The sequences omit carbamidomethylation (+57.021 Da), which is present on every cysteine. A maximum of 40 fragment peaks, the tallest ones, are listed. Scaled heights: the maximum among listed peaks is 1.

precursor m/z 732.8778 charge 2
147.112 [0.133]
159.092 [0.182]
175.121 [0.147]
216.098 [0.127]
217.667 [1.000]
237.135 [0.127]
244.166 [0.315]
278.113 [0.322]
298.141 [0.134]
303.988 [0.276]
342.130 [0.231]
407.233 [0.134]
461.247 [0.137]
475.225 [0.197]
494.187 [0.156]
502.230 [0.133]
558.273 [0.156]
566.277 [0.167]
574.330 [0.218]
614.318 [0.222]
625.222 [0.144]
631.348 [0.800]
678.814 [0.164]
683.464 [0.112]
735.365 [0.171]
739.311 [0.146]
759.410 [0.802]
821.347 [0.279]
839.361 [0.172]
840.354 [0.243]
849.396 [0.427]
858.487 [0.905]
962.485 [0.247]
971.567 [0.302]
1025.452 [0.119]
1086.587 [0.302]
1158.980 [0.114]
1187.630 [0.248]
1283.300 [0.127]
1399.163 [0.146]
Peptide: YNTDIVQGLTNAR (prob. 0.99)
Modified residues: none
Error: +2.9 ppm
Backbone bonds with an ion: 9 of 12
Species: Danio rerio
Precursor neutral mass: 1463.741 Da
Stretches of unproven order: Y1-N2, T10-A12
Ion assignments:
147.112 [0.133] [?]
159.092 [0.182] [?]
175.121 [0.147] [y1]
216.098 [0.127] [int NT]
217.667 [1.000] [?]
237.135 [0.127] [?]
244.166 [0.315] [?]
278.113 [0.322] [b2]
298.141 [0.134] [?]
303.988 [0.276] [?]
342.130 [0.231] [?]
407.233 [0.134] [?]
461.247 [0.137] [y4]
475.225 [0.197] [?]
494.187 [0.156] [b4]
502.230 [0.133] [?]
558.273 [0.156] [?]
566.277 [0.167] [?]
574.330 [0.218] [y5]
614.318 [0.222] [y6-17]
625.222 [0.144] [?]
631.348 [0.800] [y6]
678.814 [0.164] [?]
683.464 [0.112] [?]
735.365 [0.171] [?]
739.311 [0.146] [?]
759.410 [0.802] [y7]
821.347 [0.279] [?]
839.361 [0.172] [?]
840.354 [0.243] [?]
849.396 [0.427] [?]
858.487 [0.905] [y8]
962.485 [0.247] [?]
971.567 [0.302] [y9]
1025.452 [0.119] [?]
1086.587 [0.302] [y10]
1158.980 [0.114] [?]
1187.630 [0.248] [y11]
1283.300 [0.127] [?]
1399.163 [0.146] [?]

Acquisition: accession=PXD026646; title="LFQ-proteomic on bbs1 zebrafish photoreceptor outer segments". Taxonomy: Danio rerio. Study of the role of Bbs1/BBSome in zebrafish photoreceptor outer segment protein composition. Outer segments were mechanically isolated and sucrose-gradient enriched from adult (5 month) zygotic bbs1 mutants and wild-type sibling controls (4 pooled samples each) and analysed by label-free quantitative proteomics. Outer segments isolated from dissected retinae, sucrose gradient enrichment, iST kit digestion (trypsin), iRT spike-in; nanoLC C18 (M-Class) on Q Exactive HF-X, DDA top20 HCD, label-free quantification. Experimental condition: material: photoreceptor outer segments (retina); genotype: bbs1 knockout; time: adult, 5 months; extract: sucrose gradient enriched outer segments. Enzyme used for proteolysis: trypsin. Peptides were fragmented with HCD.